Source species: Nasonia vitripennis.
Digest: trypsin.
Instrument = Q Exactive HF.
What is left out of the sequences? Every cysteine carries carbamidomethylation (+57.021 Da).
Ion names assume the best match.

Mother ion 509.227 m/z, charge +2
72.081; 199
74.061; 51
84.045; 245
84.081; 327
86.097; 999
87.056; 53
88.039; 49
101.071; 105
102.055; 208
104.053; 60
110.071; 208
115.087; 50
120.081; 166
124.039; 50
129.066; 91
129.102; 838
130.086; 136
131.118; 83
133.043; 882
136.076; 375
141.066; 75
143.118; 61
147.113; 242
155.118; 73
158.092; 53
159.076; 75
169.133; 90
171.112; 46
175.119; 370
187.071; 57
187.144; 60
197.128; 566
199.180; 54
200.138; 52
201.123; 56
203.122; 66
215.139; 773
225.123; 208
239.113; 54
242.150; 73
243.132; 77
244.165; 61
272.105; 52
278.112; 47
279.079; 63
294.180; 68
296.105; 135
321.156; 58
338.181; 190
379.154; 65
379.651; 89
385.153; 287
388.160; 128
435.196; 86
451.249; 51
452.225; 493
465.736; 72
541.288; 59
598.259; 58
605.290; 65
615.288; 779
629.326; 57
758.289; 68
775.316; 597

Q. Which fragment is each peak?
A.
84.045 imm(E-H2O)
86.097 imm(L/I)
87.056 imm(N)
102.055 a1
133.043 imm(C(cam))
136.076 imm(Y)
158.092 y1-NH3
175.119 y1
215.139 a2
225.123 b2-H2O
243.132 b2
278.112 internal-YN
321.156 y2-NH3
338.181 y2
379.651 y5-NH3²⁺
385.153 b3-H2O
388.160 y5²⁺
435.196 y3-NH3
452.225 y3
598.259 y4-NH3
615.288 y4
758.289 y5-NH3
775.316 y5

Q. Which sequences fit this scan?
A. ELCYNYR
Confidence: 0.99

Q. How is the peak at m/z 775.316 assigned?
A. m/z 775.316 = y5; the last 5 residues (CYNYR), charge 1+.

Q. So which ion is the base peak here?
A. m/z 86.097: imm(L/I), the immonium ion of leucine or isoleucine.